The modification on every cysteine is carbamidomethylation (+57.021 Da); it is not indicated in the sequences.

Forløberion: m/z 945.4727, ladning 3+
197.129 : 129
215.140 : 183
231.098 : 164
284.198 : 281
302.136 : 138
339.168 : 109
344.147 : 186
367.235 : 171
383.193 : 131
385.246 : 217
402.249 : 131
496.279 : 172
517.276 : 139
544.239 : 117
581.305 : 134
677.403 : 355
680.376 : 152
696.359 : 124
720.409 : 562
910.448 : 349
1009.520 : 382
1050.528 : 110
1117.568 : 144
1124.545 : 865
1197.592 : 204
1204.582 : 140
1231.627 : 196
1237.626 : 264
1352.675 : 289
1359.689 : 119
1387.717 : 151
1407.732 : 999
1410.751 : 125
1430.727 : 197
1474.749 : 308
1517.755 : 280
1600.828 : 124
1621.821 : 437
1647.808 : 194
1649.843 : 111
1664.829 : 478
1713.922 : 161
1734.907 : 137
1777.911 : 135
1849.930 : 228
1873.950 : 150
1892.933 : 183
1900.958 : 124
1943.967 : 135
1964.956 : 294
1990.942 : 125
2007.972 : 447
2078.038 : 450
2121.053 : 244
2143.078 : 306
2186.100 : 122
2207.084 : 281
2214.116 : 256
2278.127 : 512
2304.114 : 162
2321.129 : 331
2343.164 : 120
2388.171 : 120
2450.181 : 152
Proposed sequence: GLLTEAELDDIFSAQNLM[+15.9949]HPAYK[+43.0058]AK
Confidence in the match: 0.90
Could also be: none in contention
Modified residues: oxidation on M18 and carbamylation on K23
Formula: C125H196N32O41S
Calculated mass: 2833.3956 Da
Bond coverage: 13 of 24
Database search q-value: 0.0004
Annotation:
* 284.20 = b3
* 302.14 = internal-TEA
* 344.15 = internal-LDD
* 367.24 = b4-H2O
* 385.25 = b4
* 496.28 = b5-H2O
* 696.36 = b7-H2O
* 720.41 = y6
* 1231.63 = y10
* 1359.69 = y11
* 1430.73 = y12
* 1517.76 = y13
* 1600.83 = y14-CH4SO
* 1647.81 = y14-NH3
* 1664.83 = y14
* 1713.92 = y15-CH4SO
* 1777.91 = y15
* 1892.93 = y16
* 1943.97 = y17-CH4SO
* 1990.94 = y17-NH3
* 2007.97 = y17
* 2121.05 = y18
* 2186.10 = y19-CH4SO
* 2304.11 = y20-NH3
* 2321.13 = y20
* 2450.18 = y21

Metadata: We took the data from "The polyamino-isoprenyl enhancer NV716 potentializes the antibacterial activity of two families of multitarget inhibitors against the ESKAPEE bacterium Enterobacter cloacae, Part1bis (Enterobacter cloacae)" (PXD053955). Species: Enterobacter cloacae. The enzyme used for digestion was trypsin. Run on Q Exactive Plus. Fragment peaks have been charge-reduced to 1+ wherever their charge could be determined.